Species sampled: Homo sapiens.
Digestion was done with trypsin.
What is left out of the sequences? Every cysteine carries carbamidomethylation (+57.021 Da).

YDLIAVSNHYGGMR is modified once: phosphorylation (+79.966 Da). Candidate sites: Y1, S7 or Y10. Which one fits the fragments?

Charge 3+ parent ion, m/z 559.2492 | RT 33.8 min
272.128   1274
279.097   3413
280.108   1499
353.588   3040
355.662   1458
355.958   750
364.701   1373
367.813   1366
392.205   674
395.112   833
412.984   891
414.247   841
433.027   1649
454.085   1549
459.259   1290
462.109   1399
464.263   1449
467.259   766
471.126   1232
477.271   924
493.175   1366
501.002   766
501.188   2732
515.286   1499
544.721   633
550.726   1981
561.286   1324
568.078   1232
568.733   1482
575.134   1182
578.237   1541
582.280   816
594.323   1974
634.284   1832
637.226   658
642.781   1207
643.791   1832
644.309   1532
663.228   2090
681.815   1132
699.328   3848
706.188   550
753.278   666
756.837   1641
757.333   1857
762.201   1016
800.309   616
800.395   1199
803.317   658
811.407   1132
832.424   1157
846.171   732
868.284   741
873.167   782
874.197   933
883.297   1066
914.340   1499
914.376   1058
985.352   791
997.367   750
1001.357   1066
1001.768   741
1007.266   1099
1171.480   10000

There is a fit between y5 at 663.228 and y7 at 914.340 and Y10, and none between y5 at 663.228 and y7 at 914.340 and S7. Supporting ion data: b2 at 279.097, y12++ at 699.328 and y10 at 1171.480. Fit: Y10, not Y1. Position of the modification: Y10. Written out: YDLIAVSNHY(ph)GGMR.

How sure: very high, 99%
Labelled peaks:
663.228: y5
914.340: y7 +NH
1001.357: y8 +S
501.188: y8++
550.726: y9++ +V
1171.480: y10 +A
642.781: y11++ +I
699.328: y12++ +L
756.837: y13++ +D
279.097: b2 +YD
757.333: y13++ isotope